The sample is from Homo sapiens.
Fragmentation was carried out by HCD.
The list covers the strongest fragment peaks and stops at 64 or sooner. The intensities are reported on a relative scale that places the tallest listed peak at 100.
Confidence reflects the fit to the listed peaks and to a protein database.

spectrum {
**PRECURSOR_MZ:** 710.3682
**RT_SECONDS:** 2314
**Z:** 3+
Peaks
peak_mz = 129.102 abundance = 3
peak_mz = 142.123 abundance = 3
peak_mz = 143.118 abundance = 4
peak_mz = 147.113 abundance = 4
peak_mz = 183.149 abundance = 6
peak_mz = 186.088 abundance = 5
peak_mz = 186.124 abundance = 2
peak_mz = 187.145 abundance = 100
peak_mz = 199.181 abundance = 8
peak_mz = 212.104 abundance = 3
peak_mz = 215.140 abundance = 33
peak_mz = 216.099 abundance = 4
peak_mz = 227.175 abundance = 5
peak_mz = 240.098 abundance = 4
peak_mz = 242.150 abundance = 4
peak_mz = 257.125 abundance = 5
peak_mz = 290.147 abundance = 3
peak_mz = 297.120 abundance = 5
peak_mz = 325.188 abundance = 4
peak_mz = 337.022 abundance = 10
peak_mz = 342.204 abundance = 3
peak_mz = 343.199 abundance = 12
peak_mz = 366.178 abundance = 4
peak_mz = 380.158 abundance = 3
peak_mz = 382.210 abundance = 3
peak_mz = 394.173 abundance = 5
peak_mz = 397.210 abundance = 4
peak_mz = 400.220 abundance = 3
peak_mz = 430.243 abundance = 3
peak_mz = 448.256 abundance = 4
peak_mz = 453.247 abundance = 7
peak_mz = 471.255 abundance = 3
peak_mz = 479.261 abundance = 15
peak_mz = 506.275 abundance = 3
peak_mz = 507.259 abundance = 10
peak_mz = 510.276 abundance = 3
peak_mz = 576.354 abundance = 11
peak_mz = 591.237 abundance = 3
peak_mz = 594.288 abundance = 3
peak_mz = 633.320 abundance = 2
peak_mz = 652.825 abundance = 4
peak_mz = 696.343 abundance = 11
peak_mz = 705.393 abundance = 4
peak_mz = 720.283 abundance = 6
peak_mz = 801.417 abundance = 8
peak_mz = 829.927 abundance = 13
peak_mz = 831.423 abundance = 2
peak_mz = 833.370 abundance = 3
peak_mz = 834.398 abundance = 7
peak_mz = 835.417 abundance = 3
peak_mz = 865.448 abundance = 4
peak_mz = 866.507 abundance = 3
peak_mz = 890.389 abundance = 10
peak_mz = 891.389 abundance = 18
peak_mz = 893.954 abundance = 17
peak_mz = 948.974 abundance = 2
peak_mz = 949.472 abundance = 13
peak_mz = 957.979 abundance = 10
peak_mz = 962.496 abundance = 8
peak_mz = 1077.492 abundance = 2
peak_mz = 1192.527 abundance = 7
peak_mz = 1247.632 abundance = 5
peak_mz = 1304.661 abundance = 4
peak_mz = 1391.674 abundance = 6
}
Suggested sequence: TIQGAGPISGPSTGAEEPFGKK - confident, 99%
Elemental formula: C93H149N25O32; Calculated mass: 2128.0800 Da; Mass error: +1.3 ppm; Explained intensity: 65%; Cleavages seen: 13 of 21; Species: Homo sapiens; Precursor neutral mass: 2128.083 Da
Explained peaks: 129.102 -> y1-H2O, 147.113 -> y1, 186.088 -> QG internal, 186.124 -> GK internal, 187.145 -> a2, 215.140 -> b2, 242.150 -> IQ internal, 257.125 -> QGA internal, 325.188 -> b3-H2O, 343.199 -> b3, 382.210 -> b4-H2O, 400.220 -> b4, 430.243 -> PFGK internal, 453.247 -> y8²⁺, 471.255 -> b5, 510.276 -> b6-H2O, 576.354 -> y5, 652.825 -> y13²⁺, 696.343 -> y14²⁺, 705.393 -> y6, 801.417 -> y16²⁺, 829.927 -> y17²⁺, 865.448 -> y18²⁺, 893.954 -> y19²⁺, 948.974 -> y20-H2O²⁺, 949.472 -> y20-NH3²⁺, 957.979 -> y20²⁺, 962.496 -> y9, 1247.632 -> y12, 1304.661 -> y13, 1391.674 -> y14